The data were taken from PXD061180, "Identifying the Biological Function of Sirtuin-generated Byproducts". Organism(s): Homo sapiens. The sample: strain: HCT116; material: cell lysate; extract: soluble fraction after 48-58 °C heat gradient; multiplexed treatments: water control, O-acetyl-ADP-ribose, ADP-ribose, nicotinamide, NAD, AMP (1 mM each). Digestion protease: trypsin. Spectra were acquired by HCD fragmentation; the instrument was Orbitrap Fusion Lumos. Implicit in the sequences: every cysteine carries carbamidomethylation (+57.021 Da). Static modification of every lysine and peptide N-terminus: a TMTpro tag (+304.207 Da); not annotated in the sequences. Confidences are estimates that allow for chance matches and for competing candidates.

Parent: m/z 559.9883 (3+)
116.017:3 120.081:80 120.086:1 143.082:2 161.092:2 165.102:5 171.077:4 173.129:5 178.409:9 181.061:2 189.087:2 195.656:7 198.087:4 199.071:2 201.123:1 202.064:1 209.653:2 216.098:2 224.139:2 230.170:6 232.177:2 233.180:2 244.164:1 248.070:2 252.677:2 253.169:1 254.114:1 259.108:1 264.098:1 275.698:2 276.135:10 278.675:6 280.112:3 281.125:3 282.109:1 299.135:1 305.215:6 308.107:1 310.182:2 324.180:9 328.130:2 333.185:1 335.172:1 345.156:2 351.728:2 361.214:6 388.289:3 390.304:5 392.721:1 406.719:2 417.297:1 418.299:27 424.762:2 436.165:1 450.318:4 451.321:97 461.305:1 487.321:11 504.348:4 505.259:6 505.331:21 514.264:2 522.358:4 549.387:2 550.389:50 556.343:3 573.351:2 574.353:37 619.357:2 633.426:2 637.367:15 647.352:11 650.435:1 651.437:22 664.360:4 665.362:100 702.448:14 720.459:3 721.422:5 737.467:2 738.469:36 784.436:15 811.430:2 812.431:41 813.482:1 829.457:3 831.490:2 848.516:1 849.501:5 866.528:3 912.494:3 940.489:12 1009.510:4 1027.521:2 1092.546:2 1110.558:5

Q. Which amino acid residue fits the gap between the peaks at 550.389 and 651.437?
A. The distance between the peaks is 101.048, which fits the residue mass of threonine (T), 101.048.

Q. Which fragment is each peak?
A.
451.321 → y1 +K
550.389 → y2 +V
275.698 → y2(2+)
651.437 → y3 +T
738.469 → y4 +S
866.528 → y5 +Q
418.299 → b1 +I
505.331 → b2 +S
665.362 → b3 +C
812.431 → b4 +F
940.489 → b5 +Q
1027.521 → b6 +S
633.426 → y3-18
720.459 → y4-18
848.516 → y5-18
849.501 → y5-17
424.762 → y5-18(2+)
487.321 → b2-18
647.352 → b3-18
1009.510 → b6-18
1110.558 → b7-18
390.304 → a1
637.367 → a3
784.436 → a4
912.494 → a5
161.092 → ST-28 internal
171.077 → ST-18 internal
173.129 → TV-28 internal
189.087 → ST internal
198.087 → QS-18 internal
201.123 → TV internal
216.098 → QS internal
248.070 → SC internal
276.135 → FQ internal
280.112 → CF-28 internal
308.107 → CF internal
436.165 → CFQ internal
120.081 → Imm-F
305.215 → whole tag

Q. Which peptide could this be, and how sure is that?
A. ISCFQSTVK
Confidence: 99%

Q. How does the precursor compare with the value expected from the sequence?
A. Computed m/z 559.9878, giving +0.8 ppm error.

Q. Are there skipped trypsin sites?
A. The peptide contains none.

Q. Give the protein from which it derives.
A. WD repeat-containing protein 41 (WDR41, Q9HAD4), residues 129 to 137.